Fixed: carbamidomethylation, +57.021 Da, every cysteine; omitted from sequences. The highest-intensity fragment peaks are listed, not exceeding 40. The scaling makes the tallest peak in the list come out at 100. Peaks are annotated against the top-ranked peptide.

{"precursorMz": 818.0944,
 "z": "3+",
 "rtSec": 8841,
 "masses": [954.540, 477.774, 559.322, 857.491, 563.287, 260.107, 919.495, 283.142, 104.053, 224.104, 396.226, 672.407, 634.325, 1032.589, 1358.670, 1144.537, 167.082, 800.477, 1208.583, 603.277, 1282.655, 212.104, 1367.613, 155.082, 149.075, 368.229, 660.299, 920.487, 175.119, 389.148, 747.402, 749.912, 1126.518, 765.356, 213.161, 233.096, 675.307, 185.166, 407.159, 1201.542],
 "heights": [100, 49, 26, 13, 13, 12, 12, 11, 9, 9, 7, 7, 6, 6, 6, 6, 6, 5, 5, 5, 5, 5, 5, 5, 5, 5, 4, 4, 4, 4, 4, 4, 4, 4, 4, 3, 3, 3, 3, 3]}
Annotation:
175.119,y1 +R
559.322,y5
672.407,y6 +L
800.477,y8 +GA
857.491,y9 +G
954.540,y10 +P
477.774,y10²⁺
233.096,b2 +MT
407.159,b4 +SS
603.277,b6 +PV
660.299,b7 +G
1144.537,b13
1201.542,b14 +G
389.148,b4-H2O
1126.518,b13-H2O
1367.613,b16-H2O
155.082,int. GP
212.104,int. GPG
283.142,int. PGGA
396.226,int. PGGAL
104.053,immonium M
Sequence: MTSSPVGPGTASAGPSLPGGALPTSVR (strong, 90%)
PTMs: none | Error: +7.6 ppm | Backbone bonds with an ion: 12 of 26 | Taxon: Homo sapiens | Order not shown by the fragments: M1-T2, P5-V6, P8-A13, P15-L17, G20-A21, P23-V26

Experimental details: The biological source of the sample is Homo sapiens. The sample: material: colorectal tissue, microdissected cells (FFPE); clinical group: cancer. Protease: trypsin. Method used for fragmentation: HCD.